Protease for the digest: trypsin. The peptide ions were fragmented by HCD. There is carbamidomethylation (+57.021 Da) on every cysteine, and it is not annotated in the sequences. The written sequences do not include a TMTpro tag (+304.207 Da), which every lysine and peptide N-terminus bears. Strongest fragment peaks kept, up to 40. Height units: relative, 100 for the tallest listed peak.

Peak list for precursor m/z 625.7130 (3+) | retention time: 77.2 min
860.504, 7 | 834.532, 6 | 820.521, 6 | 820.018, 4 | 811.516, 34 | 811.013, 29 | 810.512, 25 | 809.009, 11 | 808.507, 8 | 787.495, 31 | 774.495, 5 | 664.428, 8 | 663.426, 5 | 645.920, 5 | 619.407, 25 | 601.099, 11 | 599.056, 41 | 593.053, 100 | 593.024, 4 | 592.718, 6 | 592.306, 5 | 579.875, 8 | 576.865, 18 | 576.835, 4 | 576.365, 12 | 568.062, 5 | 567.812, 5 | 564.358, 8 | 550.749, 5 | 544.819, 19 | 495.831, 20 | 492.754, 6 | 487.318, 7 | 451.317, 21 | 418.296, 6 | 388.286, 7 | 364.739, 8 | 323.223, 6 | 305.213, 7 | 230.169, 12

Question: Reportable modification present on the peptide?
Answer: Yes; phosphorylation on S2.

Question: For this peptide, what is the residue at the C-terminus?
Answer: Residue: lysine (K).

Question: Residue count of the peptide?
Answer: 9 amino acid residues.

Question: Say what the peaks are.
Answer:
305.213 → intact tag
418.296 → b1
451.317 → y1
487.318 → b2-H3PO4
495.831 → b4-H3PO4++
544.819 → b4++
579.875 → b6-H3PO4++
593.053 → prec-H3PO4+++
619.407 → y3
645.920 → y7++
787.495 → y5

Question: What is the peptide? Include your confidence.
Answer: LS(+79.97)AKPAPAK
Conf.: firm, 99%

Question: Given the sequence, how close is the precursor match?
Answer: A theoretical m/z of 625.7144 puts the error at -2.2 ppm.